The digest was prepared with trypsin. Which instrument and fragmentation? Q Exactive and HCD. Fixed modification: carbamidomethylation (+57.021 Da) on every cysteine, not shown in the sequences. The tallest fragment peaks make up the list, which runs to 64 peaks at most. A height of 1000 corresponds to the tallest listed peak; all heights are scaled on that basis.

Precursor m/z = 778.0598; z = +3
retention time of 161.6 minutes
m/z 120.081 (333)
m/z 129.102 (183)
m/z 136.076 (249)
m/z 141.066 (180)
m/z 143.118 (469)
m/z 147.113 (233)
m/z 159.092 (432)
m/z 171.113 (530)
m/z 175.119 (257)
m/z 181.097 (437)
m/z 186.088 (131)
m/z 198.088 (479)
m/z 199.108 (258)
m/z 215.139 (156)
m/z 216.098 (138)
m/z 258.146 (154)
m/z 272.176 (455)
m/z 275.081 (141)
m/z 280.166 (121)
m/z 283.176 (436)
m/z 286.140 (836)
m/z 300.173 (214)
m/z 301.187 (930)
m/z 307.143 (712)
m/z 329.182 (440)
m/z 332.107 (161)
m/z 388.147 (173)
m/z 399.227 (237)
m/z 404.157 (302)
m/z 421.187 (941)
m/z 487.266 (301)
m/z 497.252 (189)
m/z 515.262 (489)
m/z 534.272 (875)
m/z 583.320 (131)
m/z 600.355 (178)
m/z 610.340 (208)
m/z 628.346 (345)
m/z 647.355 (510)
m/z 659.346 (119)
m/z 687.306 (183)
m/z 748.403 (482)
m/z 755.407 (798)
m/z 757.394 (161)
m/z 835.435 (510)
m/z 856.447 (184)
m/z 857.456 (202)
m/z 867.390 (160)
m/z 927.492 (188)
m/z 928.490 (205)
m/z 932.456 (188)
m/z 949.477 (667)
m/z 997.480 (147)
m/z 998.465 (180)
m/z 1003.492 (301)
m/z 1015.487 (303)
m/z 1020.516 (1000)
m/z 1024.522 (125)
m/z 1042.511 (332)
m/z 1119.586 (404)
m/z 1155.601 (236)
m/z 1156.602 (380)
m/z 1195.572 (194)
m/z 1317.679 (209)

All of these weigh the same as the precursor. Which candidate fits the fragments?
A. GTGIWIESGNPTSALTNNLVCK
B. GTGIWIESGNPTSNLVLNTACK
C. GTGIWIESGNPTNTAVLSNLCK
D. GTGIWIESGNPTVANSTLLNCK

Option: D; peptide: GTGIWIESGNPTVANSTLLNCK. Per candidate, the matched b and y ions number 11 for A, 11 for B, 12 for C and 18 for D.

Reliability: secure
Identified fragments:
m/z 147.113: y1
m/z 307.143: y2
m/z 421.187: y3
m/z 534.272: y4
m/z 647.355: y5
m/z 748.403: y6
m/z 835.435: y7
m/z 949.477: y8
m/z 1020.516: y9
m/z 1119.586: y10
m/z 1317.679: y12
m/z 659.346: y12^2
m/z 216.098: b3
m/z 329.182: b4
m/z 515.262: b5
m/z 628.346: b6
m/z 757.394: b7
m/z 1015.487: b10
m/z 129.102: y1-H2O
m/z 404.157: y3-NH3
m/z 932.456: y8-NH3
m/z 1003.492: y9-NH3
m/z 141.066: b2-H2O
m/z 198.088: b3-H2O
m/z 497.252: b5-H2O
m/z 610.340: b6-H2O
m/z 997.480: b10-H2O
m/z 998.465: b10-NH3
m/z 1195.572: b12-H2O
m/z 301.187: a4
m/z 487.266: a5
m/z 600.355: a6
m/z 143.118: int GI-CO
m/z 171.113: int GI
m/z 181.097: int PT-H2O
m/z 186.088: int AN
m/z 199.108: int PT
m/z 215.139: int TL
m/z 272.176: int IW-CO
m/z 275.081: int NC
m/z 300.173: int IW
m/z 388.147: int ESGN
m/z 159.092: imm W